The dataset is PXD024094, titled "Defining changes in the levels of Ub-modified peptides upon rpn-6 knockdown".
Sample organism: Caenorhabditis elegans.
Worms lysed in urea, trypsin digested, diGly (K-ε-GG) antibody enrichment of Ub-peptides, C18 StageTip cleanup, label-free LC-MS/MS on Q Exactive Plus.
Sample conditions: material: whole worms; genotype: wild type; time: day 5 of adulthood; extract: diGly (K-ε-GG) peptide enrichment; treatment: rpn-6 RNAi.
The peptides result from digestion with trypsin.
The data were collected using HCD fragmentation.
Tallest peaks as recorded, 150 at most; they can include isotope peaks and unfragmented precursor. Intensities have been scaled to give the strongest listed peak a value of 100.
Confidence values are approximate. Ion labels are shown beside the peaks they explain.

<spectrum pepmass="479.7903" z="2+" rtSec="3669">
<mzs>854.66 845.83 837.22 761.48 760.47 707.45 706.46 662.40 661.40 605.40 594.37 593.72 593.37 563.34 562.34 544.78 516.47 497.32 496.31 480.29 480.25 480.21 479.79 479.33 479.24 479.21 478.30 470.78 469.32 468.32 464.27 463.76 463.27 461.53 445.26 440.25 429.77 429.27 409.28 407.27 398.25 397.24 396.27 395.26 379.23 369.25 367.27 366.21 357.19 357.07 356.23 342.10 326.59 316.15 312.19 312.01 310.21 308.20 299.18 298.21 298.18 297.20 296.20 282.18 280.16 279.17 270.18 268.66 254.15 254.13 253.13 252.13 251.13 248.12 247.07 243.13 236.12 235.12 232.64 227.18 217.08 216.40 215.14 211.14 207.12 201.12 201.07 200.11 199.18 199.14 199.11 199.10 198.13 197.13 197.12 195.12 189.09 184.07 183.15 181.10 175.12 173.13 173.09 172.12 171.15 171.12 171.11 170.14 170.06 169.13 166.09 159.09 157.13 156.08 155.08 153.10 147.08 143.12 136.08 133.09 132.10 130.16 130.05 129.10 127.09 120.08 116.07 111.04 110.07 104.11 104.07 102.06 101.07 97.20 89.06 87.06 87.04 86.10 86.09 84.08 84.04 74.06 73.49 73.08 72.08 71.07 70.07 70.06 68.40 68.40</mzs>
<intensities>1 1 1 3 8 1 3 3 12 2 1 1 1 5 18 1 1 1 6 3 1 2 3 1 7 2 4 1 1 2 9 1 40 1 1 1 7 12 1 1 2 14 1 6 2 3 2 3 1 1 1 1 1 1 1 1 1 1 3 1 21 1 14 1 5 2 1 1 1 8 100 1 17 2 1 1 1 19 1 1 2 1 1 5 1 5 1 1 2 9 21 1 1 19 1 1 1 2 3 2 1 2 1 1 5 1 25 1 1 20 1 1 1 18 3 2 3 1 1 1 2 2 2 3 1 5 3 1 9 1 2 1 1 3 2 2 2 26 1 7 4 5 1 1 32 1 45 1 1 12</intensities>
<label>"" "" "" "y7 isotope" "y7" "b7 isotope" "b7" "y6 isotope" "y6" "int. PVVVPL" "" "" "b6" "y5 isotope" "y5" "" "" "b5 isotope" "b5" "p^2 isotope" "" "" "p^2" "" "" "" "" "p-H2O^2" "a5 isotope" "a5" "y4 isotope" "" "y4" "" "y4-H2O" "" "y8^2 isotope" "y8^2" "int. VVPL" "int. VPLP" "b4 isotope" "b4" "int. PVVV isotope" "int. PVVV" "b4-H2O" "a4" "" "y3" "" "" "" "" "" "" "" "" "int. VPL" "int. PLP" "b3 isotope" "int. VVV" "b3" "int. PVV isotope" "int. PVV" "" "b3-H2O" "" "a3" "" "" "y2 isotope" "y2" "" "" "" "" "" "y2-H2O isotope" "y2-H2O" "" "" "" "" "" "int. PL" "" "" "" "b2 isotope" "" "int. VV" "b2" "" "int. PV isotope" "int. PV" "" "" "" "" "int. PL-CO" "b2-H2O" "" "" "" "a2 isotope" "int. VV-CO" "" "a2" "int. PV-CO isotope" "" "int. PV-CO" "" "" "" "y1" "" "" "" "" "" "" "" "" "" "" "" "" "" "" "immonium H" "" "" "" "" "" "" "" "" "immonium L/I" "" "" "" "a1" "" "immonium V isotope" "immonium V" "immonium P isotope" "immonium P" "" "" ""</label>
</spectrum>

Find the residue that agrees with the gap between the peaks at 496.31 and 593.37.
The spacing comes out at 97.06. That corresponds to proline (P), residue mass 97.05.

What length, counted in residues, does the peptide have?
Number of residues: 9.

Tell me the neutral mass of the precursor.
Multiplying (m/z − 1.00728) by 2 gives a neutral mass of 957.566 Da.

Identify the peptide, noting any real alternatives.
TPVVVPLPH
Posterior probability: 99%
Also possible: none found

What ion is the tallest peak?
The ion y2 gives the peak at m/z 253.13; it corresponds to the last 2 residues (PH), charge 1+.

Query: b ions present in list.
b2, b3, b4, b5, b6 and b7.

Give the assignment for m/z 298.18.
The signal at m/z 298.18 is annotated b3: the first 3 residues (TPV), charge 1+.

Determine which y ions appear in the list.
y1, y2, y3, y4, y5, y6, y7 and y8.